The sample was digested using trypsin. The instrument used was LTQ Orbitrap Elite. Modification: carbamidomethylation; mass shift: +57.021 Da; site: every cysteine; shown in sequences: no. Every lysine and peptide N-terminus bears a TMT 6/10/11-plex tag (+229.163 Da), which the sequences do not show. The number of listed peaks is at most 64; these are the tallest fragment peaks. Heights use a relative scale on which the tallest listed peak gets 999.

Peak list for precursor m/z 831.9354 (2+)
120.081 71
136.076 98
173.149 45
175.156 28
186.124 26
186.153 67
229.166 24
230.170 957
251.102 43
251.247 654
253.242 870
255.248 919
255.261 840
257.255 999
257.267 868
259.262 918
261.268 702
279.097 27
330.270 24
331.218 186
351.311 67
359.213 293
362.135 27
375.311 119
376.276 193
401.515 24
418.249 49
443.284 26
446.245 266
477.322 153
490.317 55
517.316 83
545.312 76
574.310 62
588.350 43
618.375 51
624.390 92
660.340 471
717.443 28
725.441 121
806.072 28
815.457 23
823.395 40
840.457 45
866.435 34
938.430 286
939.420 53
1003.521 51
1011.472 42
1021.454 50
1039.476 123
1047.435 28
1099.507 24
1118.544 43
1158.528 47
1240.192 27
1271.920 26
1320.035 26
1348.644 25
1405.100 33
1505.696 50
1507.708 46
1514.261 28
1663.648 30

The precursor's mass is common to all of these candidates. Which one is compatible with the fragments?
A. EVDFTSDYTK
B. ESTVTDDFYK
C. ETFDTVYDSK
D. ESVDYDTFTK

Answer: D
b and y ions that find a matching peak: 3 for A, 3 for B, 4 for C and 14 for D.

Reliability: very high, 99%
Explained peaks: 376.276 y1, 477.322 y2, 624.390 y3, 725.441 y4, 840.457 y5, 1003.521 y6, 1118.544 y7, 359.213 b1, 446.245 b2, 545.312 b3, 660.340 b4, 823.395 b5, 938.430 b6, 1039.476 b7, 1021.454 b7-H2O, 331.218 a1, 418.249 a2, 517.316 a3, 120.081 imm. F, 136.076 imm. Y, 230.170 whole tag